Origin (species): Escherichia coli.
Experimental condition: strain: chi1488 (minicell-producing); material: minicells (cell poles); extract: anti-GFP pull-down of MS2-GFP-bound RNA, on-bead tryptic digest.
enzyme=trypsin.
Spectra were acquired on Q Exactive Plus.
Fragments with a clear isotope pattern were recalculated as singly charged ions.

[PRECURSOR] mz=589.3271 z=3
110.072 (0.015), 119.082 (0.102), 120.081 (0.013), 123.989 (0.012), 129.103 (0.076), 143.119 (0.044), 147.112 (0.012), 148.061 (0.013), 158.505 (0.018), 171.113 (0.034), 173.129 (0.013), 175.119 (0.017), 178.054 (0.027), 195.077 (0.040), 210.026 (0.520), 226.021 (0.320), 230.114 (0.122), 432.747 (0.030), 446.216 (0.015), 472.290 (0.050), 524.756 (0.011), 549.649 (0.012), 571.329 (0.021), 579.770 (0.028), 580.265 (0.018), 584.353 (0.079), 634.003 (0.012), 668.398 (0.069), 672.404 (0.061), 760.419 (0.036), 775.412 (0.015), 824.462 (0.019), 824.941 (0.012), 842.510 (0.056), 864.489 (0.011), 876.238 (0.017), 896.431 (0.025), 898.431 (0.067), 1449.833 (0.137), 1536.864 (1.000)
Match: TQSNGTPLRQVPLAQR
P(correct): 90%
Modified residues: none
Monoisotopic mass: 1764.9595 Da
Mass error: -0.0 ppm
Explained intensity: 46%
Backbone bonds with an ion: 5 of 15
Taxon: Escherichia coli
Residues the ladder does not order: T1-Q2, G5-V11, P12-Q15
Peak identities: 1536.864 [y14], 1449.833 [y13], 230.114 [b2], 584.353 [y5], 668.398 [y12^2], 760.419 [y14-NH3^2], 175.119 [y1]